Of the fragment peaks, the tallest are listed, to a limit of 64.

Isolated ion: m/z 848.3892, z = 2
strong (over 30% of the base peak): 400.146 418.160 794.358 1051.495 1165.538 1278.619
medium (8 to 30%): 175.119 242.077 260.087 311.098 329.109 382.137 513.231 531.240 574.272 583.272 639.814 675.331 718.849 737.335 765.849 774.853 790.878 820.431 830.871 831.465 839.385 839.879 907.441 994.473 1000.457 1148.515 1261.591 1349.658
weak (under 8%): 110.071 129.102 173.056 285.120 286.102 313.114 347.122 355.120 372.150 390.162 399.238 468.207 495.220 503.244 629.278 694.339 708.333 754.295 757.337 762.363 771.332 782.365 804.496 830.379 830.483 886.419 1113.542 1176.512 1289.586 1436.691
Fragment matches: y4+ at 574.272; y5+ at 737.335; y6+ at 794.358; y7+ at 907.441; y8+ at 994.473; y9+ at 1051.495; y10+ at 1165.538; y10++ at 583.272; y12+ at 1349.658; y12++ at 675.331; y13+ at 1436.691; y13++ at 718.849; y14++ at 762.363; y15++ at 790.878; b2+ at 173.056; b3+ at 260.087; b4+ at 347.122; b5+ at 418.160; b6+ at 531.240; b14++ at 708.333; b15++ at 765.849; y10-NH3+ at 1148.515; y15-NH3++ at 782.365; b3-H2O+ at 242.077; b4-H2O+ at 329.109; b5-H2O+ at 400.146; b6-H2O+ at 513.231; b9-H2O+ at 771.332; b13-NH3+ at 1261.591; b15-NH3++ at 757.337; a5+ at 390.162; a6+ at 503.244; precursor-H2O++ at 839.385; precursor-NH3++ at 839.879; immonium H at 110.071
Candidates, best first:
- DGSSALNGSIGYRHDF - firm, 99%
Calculated mass: 1694.7649 Da | Cleavages seen: 14 of 15 | Residues whose order the peaks leave open: R13-H14

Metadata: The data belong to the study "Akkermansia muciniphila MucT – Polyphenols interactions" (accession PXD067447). In terms of species, the sample is from Akkermansia muciniphila ATCC BAA-835. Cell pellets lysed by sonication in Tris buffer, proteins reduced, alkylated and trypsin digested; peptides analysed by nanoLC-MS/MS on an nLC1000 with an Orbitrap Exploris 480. Digest: trypsin. Run on Orbitrap Exploris 480, fragmented with HCD.